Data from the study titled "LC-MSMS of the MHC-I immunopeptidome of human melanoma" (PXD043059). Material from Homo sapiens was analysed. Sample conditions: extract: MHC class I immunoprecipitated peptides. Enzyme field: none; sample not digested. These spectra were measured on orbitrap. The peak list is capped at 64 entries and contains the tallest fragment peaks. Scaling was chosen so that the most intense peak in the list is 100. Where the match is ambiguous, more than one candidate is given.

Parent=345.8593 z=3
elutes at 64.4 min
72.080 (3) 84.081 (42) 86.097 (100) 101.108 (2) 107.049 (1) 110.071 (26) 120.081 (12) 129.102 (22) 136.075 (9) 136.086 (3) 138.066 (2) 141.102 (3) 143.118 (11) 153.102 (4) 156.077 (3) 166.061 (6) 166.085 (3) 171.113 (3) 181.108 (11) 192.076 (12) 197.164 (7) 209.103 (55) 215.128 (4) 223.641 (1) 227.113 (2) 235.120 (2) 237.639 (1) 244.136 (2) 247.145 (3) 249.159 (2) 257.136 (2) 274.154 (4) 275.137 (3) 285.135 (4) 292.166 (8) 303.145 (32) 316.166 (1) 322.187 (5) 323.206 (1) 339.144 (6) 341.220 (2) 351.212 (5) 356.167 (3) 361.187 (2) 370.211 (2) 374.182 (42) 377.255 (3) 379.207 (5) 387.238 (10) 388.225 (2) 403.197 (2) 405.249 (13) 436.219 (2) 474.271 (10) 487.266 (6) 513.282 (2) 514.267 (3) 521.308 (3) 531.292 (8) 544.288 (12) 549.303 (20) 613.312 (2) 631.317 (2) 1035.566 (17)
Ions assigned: 166.085 -> y1 +F; 303.145 -> y2 +H; 374.182 -> y3 +A; 487.266 -> y4 +I; 244.136 -> y4(2+); 544.288 -> y5 +G; 631.317 -> y6 +S; 316.166 -> y6(2+); 292.166 -> b2 +KY; 405.249 -> b3 +L; 549.303 -> b5 +SG; 285.135 -> y2-H2O; 613.312 -> y6-H2O; 274.154 -> b2-H2O; 275.137 -> b2-NH3; 387.238 -> b3-H2O; 388.225 -> b3-NH3; 474.271 -> b4-H2O; 237.639 -> b4-H2O(2+); 531.292 -> b5-H2O; 101.108 -> a1; 377.255 -> a3; 521.308 -> a5; 1035.566 -> precursor; 143.118 -> internal GI-CO; 171.113 -> internal GI; 181.108 -> internal AH-CO; 209.103 -> internal AH; 322.187 -> internal IAH; 379.207 -> internal GIAH; 84.081 -> K-NH3 immonium; 86.097 -> L/I immonium; 110.071 -> H immonium; 120.081 -> F immonium; 136.075 -> Y immonium
Call: KYLSGIAHF
Confidence in the match: 99%
Modified residues: none | Calculated monoisotopic mass: 1034.5549 Da | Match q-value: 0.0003 | Source protein: Mitochondrial-processing peptidase subunit alpha (PMPCA, Q10713) | Protein positions: 103-111 | Organism: Homo sapiens | Stretches of unproven order: K1-Y2